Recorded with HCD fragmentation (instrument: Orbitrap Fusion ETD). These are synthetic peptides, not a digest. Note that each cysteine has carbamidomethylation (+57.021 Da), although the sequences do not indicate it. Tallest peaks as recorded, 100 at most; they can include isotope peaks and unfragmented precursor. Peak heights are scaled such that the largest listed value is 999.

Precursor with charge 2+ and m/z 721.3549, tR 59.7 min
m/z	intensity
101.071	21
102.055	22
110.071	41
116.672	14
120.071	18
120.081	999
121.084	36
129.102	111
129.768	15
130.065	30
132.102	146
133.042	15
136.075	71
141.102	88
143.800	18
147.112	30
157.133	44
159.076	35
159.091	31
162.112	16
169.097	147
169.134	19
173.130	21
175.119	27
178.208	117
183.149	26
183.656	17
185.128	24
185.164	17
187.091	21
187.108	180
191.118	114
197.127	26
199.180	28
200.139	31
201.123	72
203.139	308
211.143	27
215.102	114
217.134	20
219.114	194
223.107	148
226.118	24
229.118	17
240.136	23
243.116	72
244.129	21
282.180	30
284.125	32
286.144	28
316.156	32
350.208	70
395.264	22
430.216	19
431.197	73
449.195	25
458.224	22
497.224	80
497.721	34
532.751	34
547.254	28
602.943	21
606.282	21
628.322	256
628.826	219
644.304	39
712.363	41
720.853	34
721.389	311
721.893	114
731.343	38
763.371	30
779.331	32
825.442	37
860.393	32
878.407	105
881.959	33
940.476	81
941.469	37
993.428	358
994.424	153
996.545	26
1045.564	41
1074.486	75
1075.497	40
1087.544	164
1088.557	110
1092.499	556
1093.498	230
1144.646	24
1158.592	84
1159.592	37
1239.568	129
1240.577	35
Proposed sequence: DVDKWSFDVFAL
ID confidence: secure
Modified residues: none; Elemental formula: C69H96N14O20; Calculated monoisotopic mass: 1440.6925 Da; Intensity explained: 55%; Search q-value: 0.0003; Precursor neutral mass: 1440.695 Da
Labelled peaks: 120.081 is immonium F, 121.084 is immonium F M+1, 132.102 is y1, 159.091 is immonium W, 185.128 is y2-H2O, 187.108 is a2, 191.118 is internal FA-CO, 203.139 is y2, 215.102 is b2, 219.114 is internal FA, 244.129 is internal DK, 350.208 is y3, 431.197 is b7-NH3++, 458.224 is b4, 497.224 is b8++, 497.721 is b8++ M+1, 644.304 is b5, 731.343 is b6, 860.393 is b7-H2O, 878.407 is b7, 993.428 is b8, 994.424 is b8 M+1, 1074.486 is b9-H2O, 1075.497 is b9-H2O M+1, 1092.499 is b9, 1093.498 is b9 M+1, 1239.568 is b10, 1240.577 is b10 M+1